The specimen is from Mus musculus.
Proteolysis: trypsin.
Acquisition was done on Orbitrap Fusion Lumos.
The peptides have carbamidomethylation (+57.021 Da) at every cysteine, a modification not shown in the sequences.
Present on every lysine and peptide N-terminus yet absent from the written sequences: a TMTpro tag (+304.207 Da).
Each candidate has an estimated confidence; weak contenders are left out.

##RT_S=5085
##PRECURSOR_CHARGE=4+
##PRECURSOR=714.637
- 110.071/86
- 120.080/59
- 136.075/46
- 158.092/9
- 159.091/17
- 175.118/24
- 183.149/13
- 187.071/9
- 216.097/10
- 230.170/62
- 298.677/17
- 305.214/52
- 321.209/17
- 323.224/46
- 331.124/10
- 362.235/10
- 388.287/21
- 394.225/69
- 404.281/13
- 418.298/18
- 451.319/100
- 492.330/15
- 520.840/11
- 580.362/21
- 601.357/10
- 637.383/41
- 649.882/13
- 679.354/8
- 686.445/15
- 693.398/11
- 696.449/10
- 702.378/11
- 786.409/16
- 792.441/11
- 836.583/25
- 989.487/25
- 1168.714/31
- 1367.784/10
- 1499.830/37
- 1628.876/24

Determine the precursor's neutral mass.
Mass (neutral) 2854.519 Da, computed as (m/z − 1.00728) × 4.

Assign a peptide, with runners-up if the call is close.
KVFGEESNEFTNDLGEK (fairly confident, 95%)

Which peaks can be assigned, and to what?
451.32 y1 +K; 580.36 y2 +E; 637.38 y3 +G; 836.58 b2 +KV; 492.33 b3²⁺ +F; 520.84 b4²⁺ +G; 649.88 b6²⁺ +EE; 693.40 b7²⁺ +S; 1499.83 b8 +N; 1628.88 b9 +E; 1367.78 b7-H2O; 331.12 int ESN; 120.08 immonium F; 305.21 whole tag

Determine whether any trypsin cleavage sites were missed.
After K1; 1 in total.

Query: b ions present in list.
b2, b3, b4, b6, b7, b8 and b9.

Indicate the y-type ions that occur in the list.
y1, y2 and y3.

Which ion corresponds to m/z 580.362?
The peak at m/z 580.362 is assigned to y2, which represents the last 2 residues (EK), charge 1+.